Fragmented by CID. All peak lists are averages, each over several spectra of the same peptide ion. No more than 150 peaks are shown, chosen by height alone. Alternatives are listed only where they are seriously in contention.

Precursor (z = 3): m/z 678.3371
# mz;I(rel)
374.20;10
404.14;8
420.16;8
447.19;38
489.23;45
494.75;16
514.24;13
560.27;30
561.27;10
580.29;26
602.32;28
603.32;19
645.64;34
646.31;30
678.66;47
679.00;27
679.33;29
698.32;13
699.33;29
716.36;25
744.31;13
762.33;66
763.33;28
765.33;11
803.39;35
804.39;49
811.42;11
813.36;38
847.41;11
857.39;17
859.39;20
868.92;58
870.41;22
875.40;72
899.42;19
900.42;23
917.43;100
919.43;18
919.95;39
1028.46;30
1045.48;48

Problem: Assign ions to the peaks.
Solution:
y(8): 917.43
b(8): 875.40
b(7): 762.33
y(9): 1045.48
y(4): 489.23
b(4): 447.19
y(7): 803.39
y(9)-NH3: 1028.46
b(5): 560.27
y(6)-NH3: 699.33
b(7) isotope: 763.33
y(5): 602.32
y(6): 716.36
y(8)-H2O: 899.42
y(5) isotope: 603.32
b(8)-H2O: 857.39
b(7)-CH4SO: 698.32
y(9)-H2O^2: 514.24
b(7)-H2O: 744.31
b(8)-CH4SO: 811.42
a(8): 847.41
b(5) isotope: 561.27
y(3): 374.20

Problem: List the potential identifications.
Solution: AM[+15.9949]EVLSDILQNSNLDQAR
Confidence in the match: 99%

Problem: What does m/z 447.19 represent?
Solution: m/z 447.19 is labelled b(4), which refers to the first 4 residues (AMEV), charge 1+.

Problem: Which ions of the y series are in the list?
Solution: y3, y4, y5, y6, y7, y8 and y9.

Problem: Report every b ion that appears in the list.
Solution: b4, b5, b7 and b8.